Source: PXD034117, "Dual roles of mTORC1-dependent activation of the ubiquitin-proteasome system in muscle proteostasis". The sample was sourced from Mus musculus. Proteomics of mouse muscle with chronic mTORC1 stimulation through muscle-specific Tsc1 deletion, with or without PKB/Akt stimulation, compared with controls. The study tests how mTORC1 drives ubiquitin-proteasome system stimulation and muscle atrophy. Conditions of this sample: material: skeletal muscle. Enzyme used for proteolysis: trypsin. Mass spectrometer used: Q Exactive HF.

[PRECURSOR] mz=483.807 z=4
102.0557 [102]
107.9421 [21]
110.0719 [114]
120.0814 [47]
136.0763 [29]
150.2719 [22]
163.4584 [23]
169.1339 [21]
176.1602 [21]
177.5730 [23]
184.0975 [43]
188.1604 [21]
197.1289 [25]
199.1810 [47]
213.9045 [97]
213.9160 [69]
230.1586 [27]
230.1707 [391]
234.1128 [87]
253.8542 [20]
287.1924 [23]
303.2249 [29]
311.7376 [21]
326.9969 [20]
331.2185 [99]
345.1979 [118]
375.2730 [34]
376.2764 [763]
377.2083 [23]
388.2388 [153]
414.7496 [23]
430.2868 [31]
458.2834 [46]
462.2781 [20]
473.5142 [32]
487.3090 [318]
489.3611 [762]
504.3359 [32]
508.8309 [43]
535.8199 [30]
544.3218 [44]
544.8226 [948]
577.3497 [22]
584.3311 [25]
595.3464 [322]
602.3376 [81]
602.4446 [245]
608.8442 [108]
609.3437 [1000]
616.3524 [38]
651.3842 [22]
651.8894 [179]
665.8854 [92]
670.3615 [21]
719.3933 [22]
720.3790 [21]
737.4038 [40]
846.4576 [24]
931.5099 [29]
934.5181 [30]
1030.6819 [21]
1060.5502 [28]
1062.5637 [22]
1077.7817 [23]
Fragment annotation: 102.06: E immonium; 230.17: tag ion; 303.22: a(1)+; 331.22: b(1)+; 376.28: y(1)+; 388.24: b(2)+; 487.31: b(3)+; 489.36: y(2)+; 535.82: b(6)-H2O++; 544.82: b(6)++; 602.34: int(EK[+229.1629]D); 602.44: y(3)+; 609.34: b(7)++; 616.35: b(4)+; 665.89: b(8)++
Likeliest peptide: [+229.1629]-TGVEK[+229.1629]DEIILK[+229.1629]
Confidence: 0.99
Modified residues: a TMT 6/10/11-plex tag on the N-terminus, a TMT 6/10/11-plex tag on K5 and a TMT 6/10/11-plex tag on K11
Formula: C79[13C]12H157N16[15N]3O25
Monoisotopic mass: 1931.1912 Da
Cleavages seen: 9 of 10
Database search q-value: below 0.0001
Stretches of unproven order: K5-D6